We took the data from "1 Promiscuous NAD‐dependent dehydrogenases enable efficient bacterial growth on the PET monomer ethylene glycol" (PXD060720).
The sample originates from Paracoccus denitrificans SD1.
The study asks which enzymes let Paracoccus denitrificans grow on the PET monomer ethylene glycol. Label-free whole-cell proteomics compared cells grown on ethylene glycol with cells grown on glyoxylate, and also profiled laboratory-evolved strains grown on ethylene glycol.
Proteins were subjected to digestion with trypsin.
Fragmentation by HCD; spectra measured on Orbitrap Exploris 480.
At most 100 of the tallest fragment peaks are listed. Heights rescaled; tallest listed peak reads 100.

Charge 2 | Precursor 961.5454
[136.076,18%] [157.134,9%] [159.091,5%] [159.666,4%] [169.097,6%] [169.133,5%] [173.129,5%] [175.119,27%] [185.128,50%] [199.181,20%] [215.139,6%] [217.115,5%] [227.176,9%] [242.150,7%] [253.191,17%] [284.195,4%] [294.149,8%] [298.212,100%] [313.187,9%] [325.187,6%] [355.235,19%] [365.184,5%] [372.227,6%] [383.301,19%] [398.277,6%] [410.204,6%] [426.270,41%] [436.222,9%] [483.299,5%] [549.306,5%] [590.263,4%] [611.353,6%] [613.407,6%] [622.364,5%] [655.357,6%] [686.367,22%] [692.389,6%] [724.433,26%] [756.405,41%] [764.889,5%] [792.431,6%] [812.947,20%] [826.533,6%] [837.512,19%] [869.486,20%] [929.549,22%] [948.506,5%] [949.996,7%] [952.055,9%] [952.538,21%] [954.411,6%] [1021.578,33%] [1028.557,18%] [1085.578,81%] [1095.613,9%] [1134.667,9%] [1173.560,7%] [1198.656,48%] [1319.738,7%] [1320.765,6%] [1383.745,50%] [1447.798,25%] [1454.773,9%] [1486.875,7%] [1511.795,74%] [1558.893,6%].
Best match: IALIGAGQIGGTLAHLAAM[Oxidation]K 99%
Molecular formula: C85H148N24O24S
Monoisotopic mass: 1921.0819 Da
Precursor mass error: -2.9 ppm
Explained intensity: 75%
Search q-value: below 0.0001
Fragment assignments:
294.149,y2
365.184,y3
436.222,y4
549.306,y5
686.367,y6
1028.557,y10
1085.578,y11
1198.656,y12
1383.745,y14
1454.773,y15
1511.795,y16
756.405,y16++
812.947,y17++
869.486,y18++
185.128,b2
298.212,b3
724.433,b8
837.512,b9
1486.875,b16
372.227,y4-CH4SO
622.364,y6-CH4SO
1021.578,y11-CH4SO
1134.667,y12-CH4SO
655.357,y13-NH3++
1319.738,y14-CH4SO
1447.798,y16-CH4SO
157.134,a2
929.549,p-CH4SO++
952.538,p-H2O++
199.181,internal LI-CO
215.139,internal TL
227.176,internal LI
242.150,internal QI
284.195,internal LIG
355.235,internal ALIG